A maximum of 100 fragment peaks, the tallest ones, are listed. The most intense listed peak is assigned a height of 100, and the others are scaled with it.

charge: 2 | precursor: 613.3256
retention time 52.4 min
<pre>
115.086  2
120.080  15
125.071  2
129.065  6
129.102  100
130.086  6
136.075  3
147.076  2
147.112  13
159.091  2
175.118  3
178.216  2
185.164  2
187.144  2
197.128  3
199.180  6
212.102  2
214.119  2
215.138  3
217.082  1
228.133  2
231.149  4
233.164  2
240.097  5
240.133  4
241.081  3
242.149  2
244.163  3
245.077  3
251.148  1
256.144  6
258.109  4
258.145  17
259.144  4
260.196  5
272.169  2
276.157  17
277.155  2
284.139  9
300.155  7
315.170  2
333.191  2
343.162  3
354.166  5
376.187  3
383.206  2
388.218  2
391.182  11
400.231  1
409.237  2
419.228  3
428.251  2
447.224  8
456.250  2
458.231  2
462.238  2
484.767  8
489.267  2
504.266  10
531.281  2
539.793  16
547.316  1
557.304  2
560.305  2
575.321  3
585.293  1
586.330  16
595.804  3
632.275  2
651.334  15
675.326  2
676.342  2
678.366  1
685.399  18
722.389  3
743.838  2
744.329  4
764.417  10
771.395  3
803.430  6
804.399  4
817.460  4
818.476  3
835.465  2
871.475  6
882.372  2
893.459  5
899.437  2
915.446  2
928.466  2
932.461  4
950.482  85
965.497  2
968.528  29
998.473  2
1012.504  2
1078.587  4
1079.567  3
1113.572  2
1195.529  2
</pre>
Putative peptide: FKGEIFLDEK
Probability correct: 99%
Other candidates: n/a
Modifications: none; Chemical formula: C58H88N12O17; Theoretical neutral mass: 1224.6390 Da; Precursor mass error: -2.0 ppm; Protein: Peroxiredoxin-like 2A (PRXL2A, Q9BRX8); Residues: 128-137; Taxon: Homo sapiens; Measured neutral mass: 1224.637 Da; Residues whose order the peaks leave open: K2-G3
Fragment ions: 147.112 = y(1), 276.157 = y(2), 391.182 = y(3), 504.266 = y(4), 651.334 = y(5), 764.417 = y(6), 893.459 = y(7), 1078.587 = y(9), 539.793 = y(9)²⁺, 333.191 = b(3), 462.238 = b(4), 575.321 = b(5), 722.389 = b(6), 835.465 = b(7), 950.482 = b(8), 129.102 = y(1)-H2O, 130.086 = y(1)-NH3, 258.145 = y(2)-H2O, 932.461 = y(8)-H2O, 531.281 = y(9)-NH3²⁺, 259.144 = b(2)-NH3, 557.304 = b(5)-H2O, 817.460 = b(7)-H2O, 409.237 = b(7)-H2O²⁺, 217.082 = internal DE-CO, 245.077 = internal DE, 300.155 = internal GEI, 376.187 = internal FLD, 428.251 = internal KGEI, 447.224 = internal GEIF, 489.267 = internal IFLD, 120.080 = imm F

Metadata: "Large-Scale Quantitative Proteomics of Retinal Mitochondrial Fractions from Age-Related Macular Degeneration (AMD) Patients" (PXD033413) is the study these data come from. The sample was obtained from Homo sapiens. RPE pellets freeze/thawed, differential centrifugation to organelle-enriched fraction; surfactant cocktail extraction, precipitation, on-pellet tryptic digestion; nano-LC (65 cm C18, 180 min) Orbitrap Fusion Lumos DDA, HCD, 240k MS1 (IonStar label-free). The digest was prepared with trypsin. Acquired on Orbitrap Fusion Lumos.